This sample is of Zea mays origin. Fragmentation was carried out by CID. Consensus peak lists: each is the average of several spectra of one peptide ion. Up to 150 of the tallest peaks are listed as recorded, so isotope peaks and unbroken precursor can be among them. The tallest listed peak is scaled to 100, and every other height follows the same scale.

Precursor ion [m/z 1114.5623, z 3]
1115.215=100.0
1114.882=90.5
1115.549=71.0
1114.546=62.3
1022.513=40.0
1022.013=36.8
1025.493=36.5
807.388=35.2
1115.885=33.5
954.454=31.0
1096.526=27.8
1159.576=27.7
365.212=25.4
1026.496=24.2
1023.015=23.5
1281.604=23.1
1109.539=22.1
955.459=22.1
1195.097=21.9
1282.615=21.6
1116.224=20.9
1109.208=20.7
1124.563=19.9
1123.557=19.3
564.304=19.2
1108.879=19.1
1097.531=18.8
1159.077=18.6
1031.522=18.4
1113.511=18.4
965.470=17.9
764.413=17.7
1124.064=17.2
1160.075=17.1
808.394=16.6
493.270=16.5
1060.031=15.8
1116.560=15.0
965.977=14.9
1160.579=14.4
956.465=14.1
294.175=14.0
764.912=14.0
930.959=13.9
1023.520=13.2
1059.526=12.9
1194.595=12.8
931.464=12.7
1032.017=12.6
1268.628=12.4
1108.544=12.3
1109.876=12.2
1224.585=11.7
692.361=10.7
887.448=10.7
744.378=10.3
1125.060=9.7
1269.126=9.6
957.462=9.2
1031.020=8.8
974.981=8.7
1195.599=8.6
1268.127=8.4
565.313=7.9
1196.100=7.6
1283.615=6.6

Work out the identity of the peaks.
294.18 y2 +FK; 365.21 y3 +A; 493.27 y4 +Q; 564.30 y5 +A; 692.36 y6 +Q; 807.39 y7 +D; 954.45 y8 +F; 1025.49 y9 +A; 1096.53 y10 +A; 1224.59 y11 +Q; 1281.60 y12 +G; 744.38 b7; 764.41 b14(2+); 887.45 b16(2+) +MD; 930.96 b17(2+) +S; 1031.02 b19(2+) +SI; 1059.53 b20(2+) +G; 1123.56 b21(2+) +Q; 1159.08 b22(2+) +A; 1194.60 b23(2+) +A; 1268.13 b24(2+) +F; 965.47 b18-H2O(2+); 1022.01 b19-H2O(2+); 1108.54 p-H2O(3+); 1114.55 p(3+); 565.31 y5 iso1; 764.91 b14(2+) iso1; 808.39 y7 iso1; 931.46 b17(2+) iso1; 955.46 y8 iso1; 956.47 y8 iso2; 957.46 y8 iso3; 965.98 b18-H2O(2+) iso1; 1022.51 b19-H2O(2+) iso1; 1023.02 b19-H2O(2+) iso2; 1023.52 b19-H2O(2+) iso3; 1026.50 y9 iso1; 1031.52 b19(2+) iso1; 1032.02 b19(2+) iso2; 1060.03 b20(2+) iso1; 1097.53 y10 iso1; 1108.88 p-H2O(3+) iso1; 1109.21 p-H2O(3+) iso2; 1109.54 p-H2O(3+) iso3; 1114.88 p(3+) iso1; 1115.22 p(3+) iso2; 1115.55 p(3+) iso3; 1124.06 b21(2+) iso1; 1124.56 b21(2+) iso2; 1125.06 b21(2+) iso3; 1159.58 b22(2+) iso1; 1160.08 b22(2+) iso2; 1160.58 b22(2+) iso3; 1195.10 b23(2+) iso1; 1195.60 b23(2+) iso2; 1196.10 b23(2+) iso3; 1268.63 b24(2+) iso1; 1269.13 b24(2+) iso2; 1282.62 y12 iso1; 1283.62 y12 iso2

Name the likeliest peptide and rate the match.
QVSEATKPDLVIFVMDSSIGQAAFDQAQAFK
Confidence: secure

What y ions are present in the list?
y2, y3, y4, y5, y6, y7, y8, y9, y10, y11 and y12.

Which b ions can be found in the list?
b7, b14, b16, b17, b19, b20, b21, b22, b23 and b24.